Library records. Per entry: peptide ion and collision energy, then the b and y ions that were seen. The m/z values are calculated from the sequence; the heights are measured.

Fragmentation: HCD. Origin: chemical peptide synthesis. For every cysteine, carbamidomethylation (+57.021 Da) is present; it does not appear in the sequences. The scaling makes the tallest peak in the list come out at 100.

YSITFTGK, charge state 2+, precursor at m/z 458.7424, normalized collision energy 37
147.113 29 y1+
204.134 59 y2+
251.103 19 b2+
305.182 100 y3+
452.250 39 y4+
553.298 48 y5+
666.382 15 y6+
753.414 20 y7+

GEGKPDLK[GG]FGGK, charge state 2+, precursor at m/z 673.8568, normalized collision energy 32
147.113 17 y1+
187.071 7 b2+
204.134 8 y2+
261.156 12 y3+
372.188 3 b4+
408.224 16 y4+
488.267 11 y8++
580.825 6 y10++
645.346 13 y11++
650.362 7 y5+
763.446 14 y6+
878.473 5 y7+
939.489 6 b8+
975.526 100 y8+
1160.642 7 y10+
1200.601 4 b11+

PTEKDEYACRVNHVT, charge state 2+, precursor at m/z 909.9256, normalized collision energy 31
199.108 5 b2+
328.150 12 b3+
356.193 8 y3+
456.245 13 b4+
470.236 7 y4+
571.272 14 b5+
700.315 7 b6+
725.405 6 y6+
746.354 18 y12++
800.862 69 b13++
810.875 8 y13++
850.396 100 b14++
861.399 10 y14++
863.378 7 b7+
885.436 13 y7+
934.415 6 b8+
956.473 17 y8+
1119.536 15 y9+
1248.579 16 y10+
1349.615 8 b11+
1363.606 32 y11+
1463.658 8 b12+
1491.701 7 y12+

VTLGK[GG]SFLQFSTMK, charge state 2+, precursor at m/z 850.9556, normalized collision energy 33
147.113 10 y1+
201.123 27 b2+
278.153 12 y2+
371.229 4 b4+
379.201 13 y3+
466.233 19 y4+
613.301 27 y5+
665.845 18 y10++
694.356 16 y11++
741.360 21 y6+
750.898 14 y12++
801.421 6 y13++
854.444 28 y7+
1001.512 35 y8+
1088.544 100 y9+
1330.682 17 y10+
1387.704 41 y11+
1500.788 9 y12+

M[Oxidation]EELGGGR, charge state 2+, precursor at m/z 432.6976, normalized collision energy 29
175.119 45 y1+
232.140 5 y2+
277.085 31 b2+
289.162 29 y3+
346.183 100 y4+
406.128 30 b3+
459.267 81 y5+
588.310 83 y6+
717.353 35 y7+

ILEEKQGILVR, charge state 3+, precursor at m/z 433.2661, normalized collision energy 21
175.119 2 y1+
227.175 18 b2+
274.187 2 y2+
387.271 10 y3+
407.269 5 y7++
471.790 13 y8++
500.355 1 y4+
536.311 100 y9++
557.377 8 y5+
592.854 89 y10++
685.436 5 y6+
798.436 2 b7+
813.531 1 y7+

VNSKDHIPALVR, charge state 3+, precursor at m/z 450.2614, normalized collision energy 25
175.119 2 y1+
214.119 5 b2+
278.184 62 y5++
334.726 2 y6++
341.169 13 b6++
387.271 5 y3+
397.711 13 b7++
458.309 8 y4+
524.817 1 y9++
555.361 100 y5+
568.333 12 y10++
625.354 15 y11++
668.445 2 y6+
681.331 36 b6+
794.416 13 b7+